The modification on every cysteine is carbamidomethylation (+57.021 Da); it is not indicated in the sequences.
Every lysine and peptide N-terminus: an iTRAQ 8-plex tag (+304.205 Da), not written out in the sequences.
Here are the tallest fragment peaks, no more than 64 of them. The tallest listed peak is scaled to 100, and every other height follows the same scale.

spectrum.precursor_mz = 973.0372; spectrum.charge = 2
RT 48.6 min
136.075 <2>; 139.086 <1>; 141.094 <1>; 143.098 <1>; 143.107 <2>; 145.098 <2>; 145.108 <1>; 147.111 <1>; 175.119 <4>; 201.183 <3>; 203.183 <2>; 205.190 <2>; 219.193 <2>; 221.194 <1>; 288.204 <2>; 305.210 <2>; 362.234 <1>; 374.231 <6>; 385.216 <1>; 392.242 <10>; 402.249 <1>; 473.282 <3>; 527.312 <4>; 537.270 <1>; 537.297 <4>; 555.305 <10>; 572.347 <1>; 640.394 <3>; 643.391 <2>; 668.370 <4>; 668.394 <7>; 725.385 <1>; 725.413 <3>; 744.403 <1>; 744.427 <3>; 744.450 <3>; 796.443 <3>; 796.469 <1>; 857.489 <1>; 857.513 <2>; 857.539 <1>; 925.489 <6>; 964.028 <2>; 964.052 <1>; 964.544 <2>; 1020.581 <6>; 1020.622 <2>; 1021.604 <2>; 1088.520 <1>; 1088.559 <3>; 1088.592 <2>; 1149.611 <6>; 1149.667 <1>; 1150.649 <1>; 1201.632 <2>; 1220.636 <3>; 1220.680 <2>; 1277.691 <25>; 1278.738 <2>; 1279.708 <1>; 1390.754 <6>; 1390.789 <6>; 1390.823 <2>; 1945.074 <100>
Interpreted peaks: 175.119 [y1 +R], 288.204 [y2 +L], 402.249 [y3 +N], 473.282 [y4 +A], 572.347 [y5 +V], 643.391 [y6 +A], 744.427 [y7 +T], 857.513 [y8 +I], 1020.581 [y9 +Y], 1149.611 [y10 +E], 1220.680 [y11 +A], 1277.691 [y12 +G], 1390.754 [y13 +L], 392.242 [b1 +S], 555.305 [b2 +Y], 668.394 [b3 +L], 725.413 [b4 +G], 796.443 [b5 +A], 925.489 [b6 +E], 1088.559 [b7 +Y], 1201.632 [b8 +I], 385.216 [y3-NH3], 537.297 [b2-H2O], 527.312 [a2], 640.394 [a3], 964.028 [precursor-H2O++], 964.544 [precursor-NH3++], 1945.074 [precursor], 136.075 [imm Y], 305.210 [tag ion]
Match: SYLGAEYITAVANLR, very high
PTMs: only the fixed ones
Formula: C81[13C]7H141N22[15N]O26
Monoisotopic mass: 1944.0623 Da
Precursor error: -1.3 ppm
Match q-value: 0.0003
Protein: Serotransferrin (TF, A0ABI7XZV6)
Location: 678-692
Observed mass: 1944.060 Da
Residues whose order the peaks leave open: none

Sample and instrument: Sample organism: Felis catus. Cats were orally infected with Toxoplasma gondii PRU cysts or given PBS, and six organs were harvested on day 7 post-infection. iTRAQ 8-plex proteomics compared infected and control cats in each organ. Conditions of this sample: time: 7 days post-infection. Proteolysis: trypsin. The spectra were recorded on TripleTOF 5600.